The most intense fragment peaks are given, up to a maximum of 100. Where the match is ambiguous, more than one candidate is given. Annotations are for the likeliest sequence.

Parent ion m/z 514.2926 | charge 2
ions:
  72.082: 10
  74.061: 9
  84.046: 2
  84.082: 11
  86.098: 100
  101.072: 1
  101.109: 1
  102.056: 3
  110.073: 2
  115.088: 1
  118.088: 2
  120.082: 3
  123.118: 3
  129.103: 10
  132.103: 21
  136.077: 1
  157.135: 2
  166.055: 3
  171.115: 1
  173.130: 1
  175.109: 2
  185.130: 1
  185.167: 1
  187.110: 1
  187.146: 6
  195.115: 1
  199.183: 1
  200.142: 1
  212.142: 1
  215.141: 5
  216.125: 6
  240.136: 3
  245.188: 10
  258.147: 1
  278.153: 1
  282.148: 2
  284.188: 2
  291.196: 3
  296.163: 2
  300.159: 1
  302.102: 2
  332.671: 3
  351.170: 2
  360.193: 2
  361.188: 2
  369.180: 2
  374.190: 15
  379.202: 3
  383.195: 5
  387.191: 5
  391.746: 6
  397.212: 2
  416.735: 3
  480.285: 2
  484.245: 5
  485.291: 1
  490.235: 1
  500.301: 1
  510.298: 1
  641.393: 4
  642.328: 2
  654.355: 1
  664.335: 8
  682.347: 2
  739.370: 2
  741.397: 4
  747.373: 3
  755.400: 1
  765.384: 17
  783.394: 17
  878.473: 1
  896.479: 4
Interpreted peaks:
- 132.103: y1 +L
- 245.188: y2 +L
- 641.393: y6
- 258.147: b2 +KE
- 387.191: b3 +E
- 484.245: b4 +P
- 682.347: b6 +PT
- 783.394: b7 +T
- 896.479: b8 +L
- 240.136: b2-H2O
- 369.180: b3-H2O
- 282.148: b5-H2O++
- 664.335: b6-H2O
- 332.671: b6-H2O++
- 765.384: b7-H2O
- 383.195: b7-H2O++
- 878.473: b8-H2O
- 101.109: a1
- 654.355: a6
- 755.400: a7
- 187.146: internal TL-CO
- 195.115: internal PP
- 215.141: internal TL
- 278.153: internal PPT-H2O
- 296.163: internal PPT
- 300.159: internal PTT
- 397.212: internal PPTT
- 510.298: internal PPTTL
- 74.061: Imm-T
- 84.046: Imm-E-H2O
- 84.082: Imm-K-NH3
- 86.098: Imm-L/I
- 102.056: Imm-E
Rank 1: KEEPPTTLL
Estimated confidence: 0.80
Lower-ranked matches: EKEPPTTLL - 0.20
The evidence is split between these peptides.

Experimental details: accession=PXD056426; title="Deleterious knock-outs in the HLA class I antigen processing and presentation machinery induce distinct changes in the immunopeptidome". The biological source of the sample is Homo sapiens. The study examines how knocking out single genes of the HLA class I antigen processing and presentation machinery (B2M, TAP1, TAP2, TAPBP, IRF2, PDIA3, ERAP1, GANAB, SPPL3, CANX, CALR) in isogenic HAP1 cells changes the presented immunopeptidome compared with wild type cells. Three biological replicates per clone were immunoprecipitated for HLA-I peptides and measured by DDA and DIA, alongside shotgun proteomics. Recorded for this sample: strain: HAP1; material: cultured cells; extract: HLA class I immunopeptides (W6/32 immunoprecipitation). These are peptides measured without any protease digest. The peptide ions were fragmented by HCD; the mass spectrometer was Q Exactive HF.